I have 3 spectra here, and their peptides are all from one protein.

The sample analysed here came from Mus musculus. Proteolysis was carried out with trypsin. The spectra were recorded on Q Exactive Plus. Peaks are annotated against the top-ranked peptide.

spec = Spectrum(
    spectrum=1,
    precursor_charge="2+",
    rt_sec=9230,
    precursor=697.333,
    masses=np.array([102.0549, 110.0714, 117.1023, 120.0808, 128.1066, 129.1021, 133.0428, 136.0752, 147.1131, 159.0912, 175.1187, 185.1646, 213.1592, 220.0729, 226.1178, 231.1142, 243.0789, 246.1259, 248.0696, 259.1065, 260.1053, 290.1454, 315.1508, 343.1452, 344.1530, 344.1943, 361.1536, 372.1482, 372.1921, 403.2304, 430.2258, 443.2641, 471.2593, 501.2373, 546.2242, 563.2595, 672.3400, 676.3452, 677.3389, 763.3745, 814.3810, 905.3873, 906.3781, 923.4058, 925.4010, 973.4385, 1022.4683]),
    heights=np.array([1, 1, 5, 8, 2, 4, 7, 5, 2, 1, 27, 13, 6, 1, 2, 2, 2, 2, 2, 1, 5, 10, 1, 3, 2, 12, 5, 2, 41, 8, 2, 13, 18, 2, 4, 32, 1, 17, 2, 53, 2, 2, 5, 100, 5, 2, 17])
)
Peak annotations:
F immonium	120.08
C(cam) immonium	133.04
y_1+	175.12
LV-CO internal	185.16
LV internal	213.16
C(cam)S-CO internal	220.07
a_2+	231.11
C(cam)S internal	248.07
b_2+	259.11
VC(cam) internal	260.11
y_2+	290.15
C(cam)SI-H2O internal	343.15
a_3+	344.19
C(cam)SI internal	361.15
b_3+	372.19
y_3+	403.23
a_4+	443.26
b_4+	471.26
y_4+	563.26
y_5+	676.35
y_6+	763.37
b_7-NH3+	814.38
y_7-H2O+	905.39
y_7-NH3+	906.38
y_7+	923.41
y_8+	1022.47
Candidate: (pyro)-QFLVC(cam)SIC(cam)LDR
Est. probability: 99%

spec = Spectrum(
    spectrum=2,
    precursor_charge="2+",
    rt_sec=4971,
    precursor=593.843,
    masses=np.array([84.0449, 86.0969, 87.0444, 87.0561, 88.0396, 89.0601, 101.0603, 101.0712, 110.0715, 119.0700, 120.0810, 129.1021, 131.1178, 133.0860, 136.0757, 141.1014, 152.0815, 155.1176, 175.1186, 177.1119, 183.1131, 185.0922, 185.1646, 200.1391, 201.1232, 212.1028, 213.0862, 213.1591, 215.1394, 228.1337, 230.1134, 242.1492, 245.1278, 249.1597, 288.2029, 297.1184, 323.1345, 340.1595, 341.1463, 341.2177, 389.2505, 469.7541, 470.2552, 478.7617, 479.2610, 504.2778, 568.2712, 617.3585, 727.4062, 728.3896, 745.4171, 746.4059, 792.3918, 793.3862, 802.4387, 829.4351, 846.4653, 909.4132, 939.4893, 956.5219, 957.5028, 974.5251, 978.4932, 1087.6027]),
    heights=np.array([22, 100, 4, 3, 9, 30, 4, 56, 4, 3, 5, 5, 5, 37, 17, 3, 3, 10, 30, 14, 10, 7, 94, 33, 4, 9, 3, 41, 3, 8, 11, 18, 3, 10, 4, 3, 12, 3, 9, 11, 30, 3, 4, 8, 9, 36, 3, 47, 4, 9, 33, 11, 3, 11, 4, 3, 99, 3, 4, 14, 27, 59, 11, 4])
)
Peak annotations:
Q-NH3 immonium	84.04
L/I immonium	86.10
D immonium	88.04
Q immonium	101.07
y_1+	175.12
a_2+	185.16
QT-H2O internal	212.10
b_2+	213.16
TL internal	215.14
QT internal	230.11
LQ internal	242.15
y_2+	288.20
b_3+	341.22
y_3+	389.25
y_8-H2O++	478.76
y_8-H2O++ 13C	479.26
y_4+	504.28
y_5+	617.36
y_6-H2O+	727.41
y_6-NH3+	728.39
y_6+	745.42
y_7-NH3+	829.44
y_7+	846.47
y_8-H2O+	956.52
y_8-NH3+	957.50
y_8+	974.53
y_9+	1087.60
Candidate: VLQTQLDTLR
Est. probability: 99%

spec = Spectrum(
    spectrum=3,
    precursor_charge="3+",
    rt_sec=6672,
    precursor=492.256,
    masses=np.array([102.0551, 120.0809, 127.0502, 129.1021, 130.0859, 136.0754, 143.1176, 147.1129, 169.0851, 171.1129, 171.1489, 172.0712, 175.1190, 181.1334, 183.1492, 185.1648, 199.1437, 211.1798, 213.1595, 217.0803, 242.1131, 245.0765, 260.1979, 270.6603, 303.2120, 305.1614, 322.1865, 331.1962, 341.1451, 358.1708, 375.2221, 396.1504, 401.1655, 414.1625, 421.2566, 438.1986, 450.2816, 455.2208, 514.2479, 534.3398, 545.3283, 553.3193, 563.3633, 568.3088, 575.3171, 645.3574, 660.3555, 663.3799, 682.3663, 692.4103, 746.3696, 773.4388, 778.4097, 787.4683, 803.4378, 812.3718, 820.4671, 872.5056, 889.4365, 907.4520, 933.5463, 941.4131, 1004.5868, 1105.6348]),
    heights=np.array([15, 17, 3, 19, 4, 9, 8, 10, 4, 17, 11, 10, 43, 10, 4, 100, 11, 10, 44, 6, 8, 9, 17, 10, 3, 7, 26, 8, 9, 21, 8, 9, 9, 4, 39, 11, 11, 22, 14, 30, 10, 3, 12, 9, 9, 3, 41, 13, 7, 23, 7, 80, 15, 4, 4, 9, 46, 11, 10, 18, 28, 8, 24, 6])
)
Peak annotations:
E immonium	102.06
F immonium	120.08
y_1+	175.12
y_2-NH3+	305.16
y_2+	322.19
b_3-NH3+	341.15
b_3+	358.17
y_3+	421.26
b_4-NH3+	438.20
b_4+	455.22
y_4+	534.34
b_5+	568.31
y_5+	663.38
y_6+	778.41
b_7+	812.37
y_7-H2O+	889.44
y_7+	907.45
b_8+	941.41
Candidate: KDNPIEDELVFR
Est. probability: 99%

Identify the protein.
Tripartite motif-containing protein 3 (Trim3, Q9R1R2).

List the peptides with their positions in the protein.
QFLVCSICLDR (18-28), VLQTQLDTLR (233-242), KDNPIEDELVFR (464-475).

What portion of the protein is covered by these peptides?
They account for 33 of the protein's 744 residues (4%).